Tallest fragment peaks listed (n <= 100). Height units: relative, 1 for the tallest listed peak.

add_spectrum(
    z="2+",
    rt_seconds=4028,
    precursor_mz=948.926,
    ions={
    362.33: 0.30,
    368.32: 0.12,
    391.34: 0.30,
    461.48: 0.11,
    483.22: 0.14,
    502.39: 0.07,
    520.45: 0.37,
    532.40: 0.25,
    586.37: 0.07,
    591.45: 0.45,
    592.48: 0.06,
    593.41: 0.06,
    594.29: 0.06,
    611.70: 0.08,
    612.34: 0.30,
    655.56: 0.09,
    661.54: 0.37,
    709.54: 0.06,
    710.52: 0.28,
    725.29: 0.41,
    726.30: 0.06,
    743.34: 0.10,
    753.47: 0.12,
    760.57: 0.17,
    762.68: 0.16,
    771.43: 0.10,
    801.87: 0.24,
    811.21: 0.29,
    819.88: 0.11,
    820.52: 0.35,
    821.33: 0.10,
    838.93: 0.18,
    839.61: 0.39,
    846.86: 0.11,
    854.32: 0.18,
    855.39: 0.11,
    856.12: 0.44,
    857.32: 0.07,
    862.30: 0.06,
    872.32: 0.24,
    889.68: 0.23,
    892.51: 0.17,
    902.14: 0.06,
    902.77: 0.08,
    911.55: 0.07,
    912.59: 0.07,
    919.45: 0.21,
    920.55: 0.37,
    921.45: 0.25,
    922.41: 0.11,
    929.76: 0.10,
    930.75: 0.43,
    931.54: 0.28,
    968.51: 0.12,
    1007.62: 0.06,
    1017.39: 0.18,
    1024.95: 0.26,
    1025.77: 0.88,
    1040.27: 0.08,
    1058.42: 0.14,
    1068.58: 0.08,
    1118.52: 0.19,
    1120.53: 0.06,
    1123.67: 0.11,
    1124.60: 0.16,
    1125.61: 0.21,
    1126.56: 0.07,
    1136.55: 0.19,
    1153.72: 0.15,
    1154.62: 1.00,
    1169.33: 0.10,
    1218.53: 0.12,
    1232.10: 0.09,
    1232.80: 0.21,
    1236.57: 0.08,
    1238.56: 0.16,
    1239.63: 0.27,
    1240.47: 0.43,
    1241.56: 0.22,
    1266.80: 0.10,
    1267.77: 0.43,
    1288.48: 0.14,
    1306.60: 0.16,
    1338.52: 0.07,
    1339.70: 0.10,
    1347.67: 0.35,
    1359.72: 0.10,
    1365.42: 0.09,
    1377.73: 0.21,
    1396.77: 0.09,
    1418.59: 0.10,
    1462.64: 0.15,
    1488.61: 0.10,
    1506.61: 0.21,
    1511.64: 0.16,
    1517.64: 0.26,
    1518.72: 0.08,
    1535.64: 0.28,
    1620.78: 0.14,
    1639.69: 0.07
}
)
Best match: EQQDEIEGEELAESER[Label:13C(6)]
Conf.: 99%
Other possibilities: nothing close
Mods: a heavy SILAC label on R16
Formula: C69[13C]6H119N21O36
Matched intensity: 23%
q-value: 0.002
From protein: Essential nuclear protein 1 (ENP1, P38333)
Residues: 68-83
Organism: Saccharomyces cerevisiae
Measured neutral mass: 1895.837 Da
Peaks accounted for:
b3-H2O+ 368.32
b4-H2O+ 483.22
b5-H2O+ 612.34
y6+ 710.52
b6+ 743.34
y14++ 820.52
y7+ 839.61
b8-H2O+ 911.55
y8+ 968.51
y9-H2O+ 1007.62
y9+ 1025.77
b9+ 1058.42
y10+ 1154.62
y11+ 1267.77
y12+ 1396.77

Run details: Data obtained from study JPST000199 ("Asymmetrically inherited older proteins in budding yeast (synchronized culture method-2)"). Source organism: Saccharomyces cerevisiae. Sample conditions: run type: fraction series; material: mother cells; time: one synchronized cell cycle from virgin G1 cells; fraction: 1. Enzyme used for proteolysis: trypsin. Instrument for these spectra: LTQ Orbitrap. Fragments were measured at unit resolution, so match them within 0.5 m/z.